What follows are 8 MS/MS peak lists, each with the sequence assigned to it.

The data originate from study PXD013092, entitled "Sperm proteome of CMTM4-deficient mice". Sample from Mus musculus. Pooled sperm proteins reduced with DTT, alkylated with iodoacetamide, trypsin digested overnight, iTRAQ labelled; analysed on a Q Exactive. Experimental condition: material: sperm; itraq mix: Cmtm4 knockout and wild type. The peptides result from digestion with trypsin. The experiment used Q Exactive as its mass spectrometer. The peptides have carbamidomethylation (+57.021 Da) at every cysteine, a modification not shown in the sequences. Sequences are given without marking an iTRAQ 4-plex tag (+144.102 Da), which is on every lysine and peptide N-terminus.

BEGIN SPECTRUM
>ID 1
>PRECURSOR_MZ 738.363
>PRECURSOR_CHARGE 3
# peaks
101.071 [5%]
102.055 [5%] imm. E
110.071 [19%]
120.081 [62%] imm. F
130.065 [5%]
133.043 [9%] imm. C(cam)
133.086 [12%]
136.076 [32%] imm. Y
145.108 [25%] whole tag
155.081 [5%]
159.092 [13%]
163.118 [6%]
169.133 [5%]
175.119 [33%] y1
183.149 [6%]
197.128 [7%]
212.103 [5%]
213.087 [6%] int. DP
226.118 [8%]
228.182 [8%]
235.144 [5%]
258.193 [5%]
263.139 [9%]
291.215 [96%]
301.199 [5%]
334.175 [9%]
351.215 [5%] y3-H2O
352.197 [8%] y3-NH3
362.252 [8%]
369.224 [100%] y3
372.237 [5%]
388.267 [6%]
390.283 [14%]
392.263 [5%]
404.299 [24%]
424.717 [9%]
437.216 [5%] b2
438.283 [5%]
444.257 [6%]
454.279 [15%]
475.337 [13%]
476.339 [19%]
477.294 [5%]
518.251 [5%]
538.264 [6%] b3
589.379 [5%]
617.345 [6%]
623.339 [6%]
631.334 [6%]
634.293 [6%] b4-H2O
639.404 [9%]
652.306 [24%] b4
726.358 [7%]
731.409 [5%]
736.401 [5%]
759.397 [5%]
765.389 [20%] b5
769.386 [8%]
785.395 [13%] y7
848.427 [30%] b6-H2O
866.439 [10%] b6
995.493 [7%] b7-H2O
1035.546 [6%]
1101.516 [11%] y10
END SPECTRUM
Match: YETNLTFVGCVGMLDPPR
Assignment confidence: 0.99
Bonds covered: 9 of 17
Source protein: Sarcoplasmic/endoplasmic reticulum calcium ATPase 2 (Atp2a2, O55143)
Residues whose order the peaks leave open: Y1-E2, F7-V8, G9-V11, G12-D15

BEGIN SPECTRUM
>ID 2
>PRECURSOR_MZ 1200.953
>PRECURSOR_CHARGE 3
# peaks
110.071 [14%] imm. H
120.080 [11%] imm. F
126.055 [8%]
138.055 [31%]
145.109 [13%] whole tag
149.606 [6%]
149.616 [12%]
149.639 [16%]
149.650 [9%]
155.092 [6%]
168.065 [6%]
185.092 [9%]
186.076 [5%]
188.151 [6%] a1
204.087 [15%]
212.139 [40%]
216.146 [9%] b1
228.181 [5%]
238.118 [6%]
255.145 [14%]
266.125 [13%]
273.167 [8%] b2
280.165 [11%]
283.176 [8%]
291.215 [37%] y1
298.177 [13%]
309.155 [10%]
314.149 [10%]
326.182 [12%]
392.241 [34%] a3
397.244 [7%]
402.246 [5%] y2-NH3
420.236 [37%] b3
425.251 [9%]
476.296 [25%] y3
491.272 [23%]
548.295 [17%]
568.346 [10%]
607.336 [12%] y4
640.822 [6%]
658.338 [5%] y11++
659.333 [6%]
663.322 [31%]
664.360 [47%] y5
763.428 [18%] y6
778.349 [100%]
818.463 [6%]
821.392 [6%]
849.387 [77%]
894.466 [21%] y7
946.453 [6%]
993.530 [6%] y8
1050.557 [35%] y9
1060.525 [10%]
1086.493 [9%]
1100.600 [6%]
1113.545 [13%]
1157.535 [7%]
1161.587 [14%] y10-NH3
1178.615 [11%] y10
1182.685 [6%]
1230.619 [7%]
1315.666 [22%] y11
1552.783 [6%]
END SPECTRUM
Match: AGFGGDDAPRAVFPSMVGRPRHQGVMVGMGQK
Assignment confidence: 0.90
Bonds covered: 13 of 31
Source protein: Beta-actin-like protein 2 (Actbl2, Q8BFZ3)
Residues whose order the peaks leave open: G4-R21, G30-Q31

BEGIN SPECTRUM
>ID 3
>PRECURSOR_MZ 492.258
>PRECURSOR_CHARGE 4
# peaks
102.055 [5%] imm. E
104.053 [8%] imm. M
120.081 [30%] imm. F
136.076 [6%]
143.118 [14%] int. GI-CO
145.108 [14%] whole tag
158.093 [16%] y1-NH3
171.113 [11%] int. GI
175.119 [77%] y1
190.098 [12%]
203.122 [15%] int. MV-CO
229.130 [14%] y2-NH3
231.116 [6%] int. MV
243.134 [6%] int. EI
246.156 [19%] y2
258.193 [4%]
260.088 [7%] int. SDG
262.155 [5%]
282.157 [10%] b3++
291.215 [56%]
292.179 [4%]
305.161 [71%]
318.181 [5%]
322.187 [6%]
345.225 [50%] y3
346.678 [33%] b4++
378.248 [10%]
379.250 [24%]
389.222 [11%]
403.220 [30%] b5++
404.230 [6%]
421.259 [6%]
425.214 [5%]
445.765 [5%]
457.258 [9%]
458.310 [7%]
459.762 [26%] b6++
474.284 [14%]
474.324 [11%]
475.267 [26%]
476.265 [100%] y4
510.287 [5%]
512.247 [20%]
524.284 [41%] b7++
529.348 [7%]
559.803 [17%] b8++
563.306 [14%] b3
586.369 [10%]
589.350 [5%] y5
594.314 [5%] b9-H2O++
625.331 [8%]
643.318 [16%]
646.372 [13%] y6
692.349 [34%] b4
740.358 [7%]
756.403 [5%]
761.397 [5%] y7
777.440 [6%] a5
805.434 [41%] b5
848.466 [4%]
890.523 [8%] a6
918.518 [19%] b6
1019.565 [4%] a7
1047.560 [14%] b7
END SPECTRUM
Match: RFDEILEASDGIMVAR
Assignment confidence: 0.99
Bonds covered: 13 of 15
Source protein: Pyruvate kinase PKM (Pkm, P52480)
Residues whose order the peaks leave open: R1-D3

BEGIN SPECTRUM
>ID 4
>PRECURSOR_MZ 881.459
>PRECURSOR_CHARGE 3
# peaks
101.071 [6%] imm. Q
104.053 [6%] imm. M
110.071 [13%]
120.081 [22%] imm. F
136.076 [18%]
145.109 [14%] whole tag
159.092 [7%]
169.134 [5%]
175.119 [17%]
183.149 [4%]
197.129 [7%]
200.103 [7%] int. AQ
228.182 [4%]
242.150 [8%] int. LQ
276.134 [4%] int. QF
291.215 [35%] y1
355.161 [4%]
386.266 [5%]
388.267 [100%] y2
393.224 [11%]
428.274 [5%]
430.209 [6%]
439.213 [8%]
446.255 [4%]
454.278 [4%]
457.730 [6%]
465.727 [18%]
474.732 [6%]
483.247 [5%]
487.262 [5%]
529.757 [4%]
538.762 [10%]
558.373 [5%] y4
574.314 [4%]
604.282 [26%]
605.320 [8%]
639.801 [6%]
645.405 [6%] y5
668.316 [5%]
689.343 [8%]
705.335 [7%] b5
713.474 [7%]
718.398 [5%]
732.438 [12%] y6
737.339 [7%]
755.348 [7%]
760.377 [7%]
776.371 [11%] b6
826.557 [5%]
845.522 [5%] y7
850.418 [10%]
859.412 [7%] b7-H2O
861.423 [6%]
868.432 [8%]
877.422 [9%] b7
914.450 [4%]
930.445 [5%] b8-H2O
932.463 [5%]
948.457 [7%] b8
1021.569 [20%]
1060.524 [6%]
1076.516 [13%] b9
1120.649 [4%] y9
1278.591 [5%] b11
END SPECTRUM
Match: VAM(ox)QDATAQMAMLQFISSGLPK
Assignment confidence: 0.99
Bonds covered: 13 of 21
Source protein: Aconitate hydratase, mitochondrial (Aco2, Q99KI0)
Residues whose order the peaks leave open: V1-D5, M10-A11, M12-L13, Q14-F15, G19-L20

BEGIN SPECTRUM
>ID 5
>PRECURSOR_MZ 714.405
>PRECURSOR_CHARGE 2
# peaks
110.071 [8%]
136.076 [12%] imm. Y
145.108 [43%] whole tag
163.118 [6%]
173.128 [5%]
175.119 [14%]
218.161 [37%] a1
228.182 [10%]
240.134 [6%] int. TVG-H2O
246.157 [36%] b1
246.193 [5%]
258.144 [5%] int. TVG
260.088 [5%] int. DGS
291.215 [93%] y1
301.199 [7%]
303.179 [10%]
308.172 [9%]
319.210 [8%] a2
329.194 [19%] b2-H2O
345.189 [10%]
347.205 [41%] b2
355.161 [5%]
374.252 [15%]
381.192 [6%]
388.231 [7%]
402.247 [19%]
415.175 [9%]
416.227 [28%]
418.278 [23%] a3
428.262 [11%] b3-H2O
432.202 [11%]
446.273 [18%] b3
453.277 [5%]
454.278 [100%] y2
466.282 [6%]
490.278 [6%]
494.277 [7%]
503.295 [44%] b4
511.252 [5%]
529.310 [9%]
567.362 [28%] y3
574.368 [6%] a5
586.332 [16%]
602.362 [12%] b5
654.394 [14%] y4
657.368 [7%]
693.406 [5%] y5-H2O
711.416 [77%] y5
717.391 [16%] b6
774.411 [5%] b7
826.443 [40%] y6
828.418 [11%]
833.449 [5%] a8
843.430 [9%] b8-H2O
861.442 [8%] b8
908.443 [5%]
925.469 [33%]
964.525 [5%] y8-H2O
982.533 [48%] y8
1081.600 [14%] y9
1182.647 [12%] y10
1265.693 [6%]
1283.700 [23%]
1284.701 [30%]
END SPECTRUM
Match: TTVGVDGSLYK
Assignment confidence: 0.99
Bonds covered: 10 of 10
Source protein: Hexokinase-1 (Hk1, P17710)
Residues whose order the peaks leave open: none

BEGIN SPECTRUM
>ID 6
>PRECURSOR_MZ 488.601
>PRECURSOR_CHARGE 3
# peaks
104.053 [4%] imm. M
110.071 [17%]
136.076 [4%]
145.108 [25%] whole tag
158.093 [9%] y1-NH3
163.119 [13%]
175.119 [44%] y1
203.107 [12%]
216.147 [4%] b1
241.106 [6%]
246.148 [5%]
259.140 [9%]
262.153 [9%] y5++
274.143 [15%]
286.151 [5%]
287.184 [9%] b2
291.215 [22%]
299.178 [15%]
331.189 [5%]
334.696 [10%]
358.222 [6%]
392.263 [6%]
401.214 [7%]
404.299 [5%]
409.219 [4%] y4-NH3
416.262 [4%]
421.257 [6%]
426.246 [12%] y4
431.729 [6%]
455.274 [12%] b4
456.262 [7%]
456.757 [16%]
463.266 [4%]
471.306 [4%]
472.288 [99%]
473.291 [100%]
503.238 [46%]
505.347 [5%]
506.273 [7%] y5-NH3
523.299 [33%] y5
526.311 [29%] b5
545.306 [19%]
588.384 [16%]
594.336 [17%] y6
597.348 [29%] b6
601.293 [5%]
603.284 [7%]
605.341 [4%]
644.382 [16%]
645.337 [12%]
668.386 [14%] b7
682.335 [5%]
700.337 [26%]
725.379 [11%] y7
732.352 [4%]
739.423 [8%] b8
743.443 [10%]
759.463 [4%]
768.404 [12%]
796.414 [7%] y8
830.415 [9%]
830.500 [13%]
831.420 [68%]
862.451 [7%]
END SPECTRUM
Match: AAPAAAAAMAPPGPR
Assignment confidence: 0.99
Bonds covered: 11 of 14
Source protein: Dihydrolipoyllysine-residue acetyltransferase component of pyruvate dehydrogenase complex, mitochondrial (Dlat, Q8BMF4)
Residues whose order the peaks leave open: P3-A4, P12-P14

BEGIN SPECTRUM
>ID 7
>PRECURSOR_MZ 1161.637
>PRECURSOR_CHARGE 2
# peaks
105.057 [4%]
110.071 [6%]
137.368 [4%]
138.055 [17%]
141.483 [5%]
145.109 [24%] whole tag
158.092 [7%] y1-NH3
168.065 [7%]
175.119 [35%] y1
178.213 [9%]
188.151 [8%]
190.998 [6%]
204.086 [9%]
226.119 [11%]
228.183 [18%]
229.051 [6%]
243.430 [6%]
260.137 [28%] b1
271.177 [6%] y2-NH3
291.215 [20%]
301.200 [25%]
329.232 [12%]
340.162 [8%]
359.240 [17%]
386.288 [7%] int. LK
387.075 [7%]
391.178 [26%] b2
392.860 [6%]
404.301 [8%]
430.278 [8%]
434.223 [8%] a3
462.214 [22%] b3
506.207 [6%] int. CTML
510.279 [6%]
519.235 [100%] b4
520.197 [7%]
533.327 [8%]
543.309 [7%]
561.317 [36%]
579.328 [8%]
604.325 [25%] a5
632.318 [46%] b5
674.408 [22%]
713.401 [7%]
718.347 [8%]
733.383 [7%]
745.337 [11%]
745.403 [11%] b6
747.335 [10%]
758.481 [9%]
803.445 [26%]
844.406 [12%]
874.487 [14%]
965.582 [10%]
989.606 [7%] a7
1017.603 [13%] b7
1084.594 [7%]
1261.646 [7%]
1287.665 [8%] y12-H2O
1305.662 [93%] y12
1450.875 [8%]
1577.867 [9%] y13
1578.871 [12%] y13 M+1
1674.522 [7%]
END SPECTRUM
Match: DMAGLLKPAACTMLVSSLR
Assignment confidence: 0.99
Bonds covered: 8 of 18
Residues whose order the peaks leave open: P8-L18

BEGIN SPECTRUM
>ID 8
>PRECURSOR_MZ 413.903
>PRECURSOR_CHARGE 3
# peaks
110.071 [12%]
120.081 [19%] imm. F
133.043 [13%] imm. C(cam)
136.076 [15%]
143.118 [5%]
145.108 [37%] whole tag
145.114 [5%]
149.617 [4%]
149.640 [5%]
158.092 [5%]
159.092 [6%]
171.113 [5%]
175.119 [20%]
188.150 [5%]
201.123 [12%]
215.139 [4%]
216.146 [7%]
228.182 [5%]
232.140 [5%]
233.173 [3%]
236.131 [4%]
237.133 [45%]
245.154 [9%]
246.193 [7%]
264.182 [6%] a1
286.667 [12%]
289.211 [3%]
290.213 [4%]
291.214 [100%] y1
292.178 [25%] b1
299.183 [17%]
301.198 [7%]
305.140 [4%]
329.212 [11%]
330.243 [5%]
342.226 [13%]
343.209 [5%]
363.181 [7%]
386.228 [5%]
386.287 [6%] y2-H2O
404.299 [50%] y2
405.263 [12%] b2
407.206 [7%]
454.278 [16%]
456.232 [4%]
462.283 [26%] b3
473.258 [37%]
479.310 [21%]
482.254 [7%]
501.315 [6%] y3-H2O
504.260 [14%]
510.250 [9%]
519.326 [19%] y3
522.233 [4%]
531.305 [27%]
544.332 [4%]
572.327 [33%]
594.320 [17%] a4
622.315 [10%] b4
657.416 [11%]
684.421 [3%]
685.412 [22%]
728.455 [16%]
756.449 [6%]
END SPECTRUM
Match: FLGCVDIK
Assignment confidence: 0.99
Bonds covered: 7 of 7
Source protein: 26S proteasome non-ATPase regulatory subunit 13 (Psmd13, Q9WVJ2)
Residues whose order the peaks leave open: none